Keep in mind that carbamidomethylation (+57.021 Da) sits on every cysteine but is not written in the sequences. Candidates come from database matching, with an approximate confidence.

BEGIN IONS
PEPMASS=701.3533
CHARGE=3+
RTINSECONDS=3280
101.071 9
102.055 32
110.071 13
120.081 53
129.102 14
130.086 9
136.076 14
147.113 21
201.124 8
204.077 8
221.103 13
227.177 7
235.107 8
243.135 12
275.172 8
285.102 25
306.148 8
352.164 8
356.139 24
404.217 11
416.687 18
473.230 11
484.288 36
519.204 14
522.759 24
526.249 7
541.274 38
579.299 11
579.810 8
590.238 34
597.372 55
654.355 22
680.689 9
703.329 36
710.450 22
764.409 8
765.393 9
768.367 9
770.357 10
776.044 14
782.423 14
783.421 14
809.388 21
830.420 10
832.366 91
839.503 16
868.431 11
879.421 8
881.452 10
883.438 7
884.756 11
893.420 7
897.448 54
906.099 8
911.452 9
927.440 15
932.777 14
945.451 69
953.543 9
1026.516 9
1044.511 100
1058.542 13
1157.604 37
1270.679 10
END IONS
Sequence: M(+15.99)HAYALELLFDQLHEGAK
Certainty: firm
Not ruled out: -
Modified residues: oxidation on M1
Formula: C95H144N24O28S
Monoisotopic mass: 2101.0303 Da
Matched intensity: 76%
Order taken from the database: M1-H2, G16-A17
Labelled peaks:
y9 1044.51
b7 832.37
b8 945.45
y8 897.45
immonium F 120.08
y5 541.27
y10 1157.60
b6 703.33
b5 590.24
immonium E 102.06
b2 285.10
y9 2+ 522.76
b3 356.14
y6 654.36
y1 147.11
b7 2+ 416.69
b8-H2O 927.44
y1-H2O 129.10
b4 519.20
y14-H2O 2+ 783.42
y7 782.42
immonium Y 136.08
b9 1058.54
immonium H 110.07
b2-CH4SO 221.10
int. LE 243.14
b8 2+ 473.23
y10 2+ 579.30
y4 404.22
b8-CH4SO 881.45
y11 1270.68
y7-NH3 765.39
b7-CH4SO 768.37
immonium Q 101.07
y1-NH3 130.09
int. AY 235.11
b6 2+ 352.16
y7-H2O 764.41
y8-H2O 879.42
y2-NH3 201.12
int. AYA 306.15
y3 275.17
int. LL 227.18
Further peaks fit a co-eluting peptide: IRVDIIENQVM(+15.99)DFRTQLIRLCYSSDHEK (5+, m/z 699.75): b4 484.29, b5 597.37, b7 839.50, b8 953.54

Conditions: The sample was sourced from Homo sapiens. Fragmentation | HCD.